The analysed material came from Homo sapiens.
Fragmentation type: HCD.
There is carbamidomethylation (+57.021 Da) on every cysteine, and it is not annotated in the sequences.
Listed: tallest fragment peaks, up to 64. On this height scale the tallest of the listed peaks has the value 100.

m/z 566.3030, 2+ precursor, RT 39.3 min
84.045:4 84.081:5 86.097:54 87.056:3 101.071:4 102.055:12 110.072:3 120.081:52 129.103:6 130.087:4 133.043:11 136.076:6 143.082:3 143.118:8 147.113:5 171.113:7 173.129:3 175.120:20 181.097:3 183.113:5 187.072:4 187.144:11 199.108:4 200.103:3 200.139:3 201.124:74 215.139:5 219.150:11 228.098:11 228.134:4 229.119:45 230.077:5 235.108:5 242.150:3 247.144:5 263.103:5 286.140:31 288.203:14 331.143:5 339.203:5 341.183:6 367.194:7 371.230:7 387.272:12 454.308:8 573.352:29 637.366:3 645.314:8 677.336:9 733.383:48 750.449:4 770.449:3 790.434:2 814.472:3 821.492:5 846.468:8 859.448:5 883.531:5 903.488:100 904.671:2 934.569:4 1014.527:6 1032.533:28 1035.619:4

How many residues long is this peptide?
9 residues.

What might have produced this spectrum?
VEGLCWVLR
Probability: 99%
Next best: n/a

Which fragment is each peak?
  175.120 y1 +R
  288.203 y2 +L
  387.272 y3 +V
  573.352 y4 +W
  733.383 y5 +C
  367.194 y5++
  846.468 y6 +L
  903.488 y7 +G
  1032.533 y8 +E
  229.119 b2 +VE
  286.140 b3 +G
  1014.527 y8-H2O
  201.124 a2
  143.118 internal GL-CO
  171.113 internal GL
  187.072 internal EG
  331.143 internal GLC
  84.045 imm(E-H2O)
  86.097 imm(L/I)
  102.055 imm(E)
  133.043 imm(C(cam))

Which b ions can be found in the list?
b2 and b3.